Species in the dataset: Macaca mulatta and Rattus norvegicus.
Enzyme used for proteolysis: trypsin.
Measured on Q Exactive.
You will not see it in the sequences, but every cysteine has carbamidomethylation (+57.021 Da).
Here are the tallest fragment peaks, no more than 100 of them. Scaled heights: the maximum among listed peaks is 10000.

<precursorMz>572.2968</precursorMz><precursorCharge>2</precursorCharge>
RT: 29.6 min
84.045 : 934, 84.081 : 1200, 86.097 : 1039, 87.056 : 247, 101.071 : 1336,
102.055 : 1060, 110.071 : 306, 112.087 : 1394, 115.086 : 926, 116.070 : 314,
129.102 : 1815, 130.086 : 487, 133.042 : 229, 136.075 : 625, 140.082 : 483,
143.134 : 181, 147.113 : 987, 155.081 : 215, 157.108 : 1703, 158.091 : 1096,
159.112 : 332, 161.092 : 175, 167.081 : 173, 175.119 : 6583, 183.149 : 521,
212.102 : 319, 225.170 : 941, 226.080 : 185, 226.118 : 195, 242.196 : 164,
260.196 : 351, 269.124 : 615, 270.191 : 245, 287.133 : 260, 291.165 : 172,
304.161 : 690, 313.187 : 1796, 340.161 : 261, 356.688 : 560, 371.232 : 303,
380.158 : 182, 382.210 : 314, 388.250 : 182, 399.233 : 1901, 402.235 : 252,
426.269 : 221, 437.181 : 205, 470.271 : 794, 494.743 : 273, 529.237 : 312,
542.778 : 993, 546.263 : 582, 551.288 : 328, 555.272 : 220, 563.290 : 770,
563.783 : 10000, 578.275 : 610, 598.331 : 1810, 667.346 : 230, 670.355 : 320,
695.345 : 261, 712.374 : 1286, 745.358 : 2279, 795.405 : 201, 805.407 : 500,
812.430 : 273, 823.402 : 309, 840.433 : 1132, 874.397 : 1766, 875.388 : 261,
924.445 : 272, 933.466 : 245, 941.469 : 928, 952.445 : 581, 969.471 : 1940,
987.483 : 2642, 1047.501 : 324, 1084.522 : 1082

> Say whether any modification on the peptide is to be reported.
Negative.

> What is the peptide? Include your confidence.
RLEAQNQER (99%)

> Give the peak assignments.
84.045 = E-H2O immonium; 86.097 = L/I immonium; 87.056 = N immonium; 101.071 = Q immonium; 102.055 = E immonium; 112.087 = R-NH3 immonium; 157.108 = y1-H2O; 158.091 = y1-NH3; 175.119 = y1; 242.196 = a2; 270.191 = b2; 287.133 = y2-NH3; 304.161 = y2; 356.688 = b6 2+; 382.210 = b3-NH3; 399.233 = b3; 470.271 = b4; 529.237 = y4-NH3; 546.263 = y4; 563.290 = p-H2O 2+; 563.783 = p-NH3 2+; 598.331 = b5; 695.345 = b6-NH3; 712.374 = b6; 745.358 = y6; 812.430 = a7; 823.402 = b7-NH3; 840.433 = b7; 874.397 = y7; 952.445 = b8-NH3; 969.471 = b8; 987.483 = y8

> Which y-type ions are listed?
y1, y2, y4, y6, y7 and y8.